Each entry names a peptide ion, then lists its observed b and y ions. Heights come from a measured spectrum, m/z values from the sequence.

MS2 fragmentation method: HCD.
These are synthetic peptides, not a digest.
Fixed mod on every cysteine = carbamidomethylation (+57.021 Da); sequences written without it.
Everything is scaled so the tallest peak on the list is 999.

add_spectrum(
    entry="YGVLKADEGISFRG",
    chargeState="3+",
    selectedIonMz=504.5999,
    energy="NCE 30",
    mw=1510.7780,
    productMz=np.array([221.092,232.140,233.624,290.166,320.160,379.209,433.245,466.241,467.237,540.278,579.325,596.820,632.377,636.346,646.354,674.865,747.404,765.389,876.446,880.416,933.468,951.453,1079.548,1192.632]),
    abundance=np.array([228,22,43,22,98,130,33,999,206,337,119,315,22,239,163,793,65,109,22,152,206,337,76,11]),
    assignment=["b2","y2","y4 2+","y5 2+","b3","y3","b4","y4","b9 2+","y10 2+","y5","y11 2+","b6","y6","y12 2+","y13 2+","b7","y7","b8","y8","b9","y9","y10","y11"]
)

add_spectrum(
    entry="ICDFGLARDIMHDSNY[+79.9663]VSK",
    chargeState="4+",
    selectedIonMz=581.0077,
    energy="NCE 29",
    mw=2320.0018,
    productMz=np.array([147.113,234.145,274.122,333.213,389.149,515.206,515.571,524.748,576.243,580.726,595.938,637.268,644.961,663.606,683.303,690.286,725.639,736.646,777.318,808.350,864.892,892.345,893.403,966.937,1024.451,1029.404,1048.488]),
    abundance=np.array([70,130,90,30,30,140,20,20,20,30,30,60,190,20,509,30,30,999,120,60,20,150,160,90,20,70,30]),
    assignment=["y1","y2","b2","y3","b3","y8 2+","b13 3+","b9 2+","y4","y9 2+","y15 3+","y10 2+","y16 3+","b16 3+","y17 3+","y5","b18 3+","y18 3+","y6","y13 2+","y14 2+","y7","y15 2+","y16 2+","y17 2+","y8","b9"]
)

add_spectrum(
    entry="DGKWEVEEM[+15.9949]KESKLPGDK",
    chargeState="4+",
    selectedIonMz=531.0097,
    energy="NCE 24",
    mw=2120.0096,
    productMz=np.array([147.113,208.611,372.716,416.214,502.589,569.275,616.273,658.975,703.845]),
    abundance=np.array([250,250,500,999,250,250,500,250,250]),
    assignment=["y1","y4 2+","y7 2+","y4","y13 3+","b14 3+","b5","b17 3+","y12 2+"]
)

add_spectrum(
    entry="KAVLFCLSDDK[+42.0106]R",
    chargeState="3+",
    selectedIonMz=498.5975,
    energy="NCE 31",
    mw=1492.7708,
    productMz=np.array([175.119,200.139,280.184,288.143,299.208,331.659,345.224,360.199,412.292,460.251,468.216,559.360,575.278,662.310,719.391,775.394,832.475,935.425]),
    abundance=np.array([90,10,30,10,60,50,290,20,230,260,20,360,410,999,310,290,60,30]),
    assignment=["y1","b2","b5 2+","y4 2+","b3","y5 2+","y2","b6 2+","b4","y3","y7 2+","b5","y4","y5","b6","y6","b7","y7"]
)

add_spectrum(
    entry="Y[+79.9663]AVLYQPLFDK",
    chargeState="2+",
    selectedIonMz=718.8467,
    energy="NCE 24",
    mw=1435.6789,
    productMz=np.array([147.113,262.140,315.074,409.208,414.142,455.737,512.279,522.292,527.227,561.813,597.332,619.345,690.290,747.404,818.348,910.467,1023.551,1028.485,1122.619,1175.554,1193.656]),
    abundance=np.array([20,80,440,90,829,10,20,20,290,110,10,559,170,360,140,969,999,20,150,30,10]),
    assignment=["y1","y2","b2","y3","b3","y7 2+","y8 2+","y4","b4","y9 2+","y10 2+","y5","b5","y6","b6","y7","y8","b8","y9","b9","y10"]
)

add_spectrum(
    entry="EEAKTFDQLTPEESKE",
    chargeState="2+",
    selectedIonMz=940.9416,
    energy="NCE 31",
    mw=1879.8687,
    productMz=np.array([259.092,276.155,330.130,363.187,458.225,475.217,492.230,559.272,588.275,621.273,706.341,718.325,803.368,819.373,821.368,932.457,949.426,1060.516,1062.510,1163.558,1175.543,1322.611,1423.659]),
    abundance=np.array([125,187,87,300,75,62,125,137,25,25,37,999,75,225,187,475,37,37,50,87,62,50,62]),
    assignment=["b2","y2","b3","y3","b4","b8 2+","y4","b5","y10 2+","y5","b6","y6","b14 2+","y7","b7","y8","b8","y9","b9","b10","y10","y11","y12"]
)